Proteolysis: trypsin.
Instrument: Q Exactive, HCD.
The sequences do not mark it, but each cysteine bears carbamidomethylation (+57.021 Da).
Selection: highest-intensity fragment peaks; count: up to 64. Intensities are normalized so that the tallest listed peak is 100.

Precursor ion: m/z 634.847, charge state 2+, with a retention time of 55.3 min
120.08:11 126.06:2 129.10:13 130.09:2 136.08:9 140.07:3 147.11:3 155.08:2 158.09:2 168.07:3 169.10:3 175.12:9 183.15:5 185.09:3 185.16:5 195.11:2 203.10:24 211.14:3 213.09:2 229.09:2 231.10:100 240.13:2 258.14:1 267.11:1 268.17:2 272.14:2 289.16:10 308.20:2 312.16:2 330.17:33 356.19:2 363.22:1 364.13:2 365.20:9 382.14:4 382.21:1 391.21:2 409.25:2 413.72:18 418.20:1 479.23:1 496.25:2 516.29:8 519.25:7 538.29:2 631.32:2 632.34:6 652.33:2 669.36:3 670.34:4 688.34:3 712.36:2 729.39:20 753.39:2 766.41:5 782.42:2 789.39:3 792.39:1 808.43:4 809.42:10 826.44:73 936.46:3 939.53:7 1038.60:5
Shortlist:
* TEVIPPLTENR, secure
Mods: none; Theoretical neutral mass: 1267.6772 Da; Cleavages seen: 9 of 10; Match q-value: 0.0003; Order not fixed by the main ion series: T1-E2
Peak assignments: y(1)-17 158.09, y(1) 175.12, internal-IP-28 183.15, internal-PP 195.11, a(2) 203.10, internal-IP 211.14, b(2)-18 213.09, b(2) 231.10, y(2)-17 272.14, y(2) 289.16, internal-IPP 308.20, b(3)-18 312.16, b(3) 330.17, y(6)-18(2+) 356.19, y(6)(2+) 365.20, y(7)(2+) 413.72, y(3) 418.20, y(4) 519.25, y(5) 632.34, internal-PPLTEN 652.33, y(6)-17 712.36, y(6) 729.39, y(7)-18 808.43, y(7)-17 809.42, y(7) 826.44, y(8) 939.53, y(9) 1038.60